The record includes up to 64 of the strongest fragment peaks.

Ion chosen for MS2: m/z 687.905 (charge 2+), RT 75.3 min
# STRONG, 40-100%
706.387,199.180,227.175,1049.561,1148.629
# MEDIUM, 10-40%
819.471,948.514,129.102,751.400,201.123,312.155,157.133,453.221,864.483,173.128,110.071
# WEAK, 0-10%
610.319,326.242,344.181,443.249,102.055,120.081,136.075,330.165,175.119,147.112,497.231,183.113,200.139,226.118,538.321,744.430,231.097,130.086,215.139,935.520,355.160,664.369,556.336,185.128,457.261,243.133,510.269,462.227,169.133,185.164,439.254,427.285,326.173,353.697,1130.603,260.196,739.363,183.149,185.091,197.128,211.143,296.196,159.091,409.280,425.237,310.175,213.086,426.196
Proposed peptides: {"LIVTELPVSFTR": 0.99}
Formula: C64H107N15O18 | Explained intensity: 73% | Backbone bonds with an ion: 7 of 11 | Protein: Obscurin (Obscn, A2AAJ9) | Location: 2592-2603
Matched peaks:
m/z 102.055: E immonium
m/z 120.081: F immonium
m/z 169.133: internal PV-CO
m/z 173.128: internal VT-CO
m/z 175.119: y1
m/z 183.113: internal VT-H2O
m/z 183.149: internal LP-CO
m/z 197.128: internal PV
m/z 199.180: a2
m/z 201.123: internal VT
m/z 211.143: internal LP
m/z 213.086: internal TE-H2O
m/z 215.139: internal EL-CO
m/z 227.175: b2
m/z 231.097: internal TE
m/z 243.133: internal EL
m/z 312.155: internal VTE-H2O
m/z 326.173: internal TEL-H2O
m/z 326.242: b3
m/z 330.165: internal VTE
m/z 344.181: internal TEL
m/z 353.697: y6(2+)
m/z 409.280: b4-H2O
m/z 439.254: internal ELPV
m/z 443.249: internal IVTE
m/z 510.269: y4
m/z 538.321: b5-H2O
m/z 556.336: b5
m/z 706.387: y6
m/z 819.471: y7
m/z 948.514: y8
m/z 1049.561: y9
m/z 1148.629: y10
Probable co-eluting peptide: ALPQEAAIETTAISSSMVIK [z=3] - y1 147.112, b2 185.128, y2 260.196, b6 610.319, y6 664.369, y7 751.400, y8 864.483, y9 935.520

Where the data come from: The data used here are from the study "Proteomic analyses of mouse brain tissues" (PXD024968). Sample from Mus musculus. Digestion enzyme: trypsin. The spectra come from Q Exactive HF, and fragmentation was by HCD.